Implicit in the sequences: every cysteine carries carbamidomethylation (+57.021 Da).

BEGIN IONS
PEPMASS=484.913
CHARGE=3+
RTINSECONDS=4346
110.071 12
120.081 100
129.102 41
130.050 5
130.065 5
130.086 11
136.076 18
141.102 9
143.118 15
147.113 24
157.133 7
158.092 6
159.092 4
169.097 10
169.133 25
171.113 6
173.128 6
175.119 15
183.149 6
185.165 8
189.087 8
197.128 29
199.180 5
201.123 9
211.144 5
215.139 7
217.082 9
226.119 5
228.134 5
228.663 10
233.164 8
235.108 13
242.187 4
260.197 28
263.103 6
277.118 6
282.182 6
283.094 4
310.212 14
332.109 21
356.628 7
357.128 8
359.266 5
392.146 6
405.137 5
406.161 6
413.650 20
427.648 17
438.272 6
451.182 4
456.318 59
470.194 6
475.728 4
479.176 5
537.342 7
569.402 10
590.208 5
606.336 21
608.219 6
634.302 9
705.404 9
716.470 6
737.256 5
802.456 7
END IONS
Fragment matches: 147.113 -> y1 +K; 260.197 -> y2 +L; 359.266 -> y3 +V; 456.318 -> y4 +P; 228.663 -> y4^2+; 569.402 -> y5 +L; 716.470 -> y6 +F; 217.082 -> b2 +SE; 332.109 -> b3 +D; 479.176 -> b4 +F; 608.219 -> b5 +E; 737.256 -> b6 +E; 129.102 -> y1-H2O; 130.086 -> y1-NH3; 242.187 -> y2-H2O; 590.208 -> b5-H2O; 189.087 -> a2; 451.182 -> a4; 169.133 -> internal-PV-CO; 183.149 -> internal-LP-CO; 197.128 -> internal-PV; 211.144 -> internal-LP; 235.108 -> internal-DF-CO; 263.103 -> internal-DF; 277.118 -> internal-FE; 310.212 -> internal-LPV; 392.146 -> internal-EDF; 406.161 -> internal-FEE; 120.081 -> immonium F
Sequences that fit: {"SEDFEEFLPVLK": 0.99}
PTMs: none; Matched intensity: 61%; Cleavages seen: 10 of 11; Measured neutral mass: 1451.717 Da; Order not fixed by the main ion series: S1-E2

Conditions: Enzymatic digestion was performed using trypsin. Recorded with HCD fragmentation (instrument: Orbitrap Exploris 480).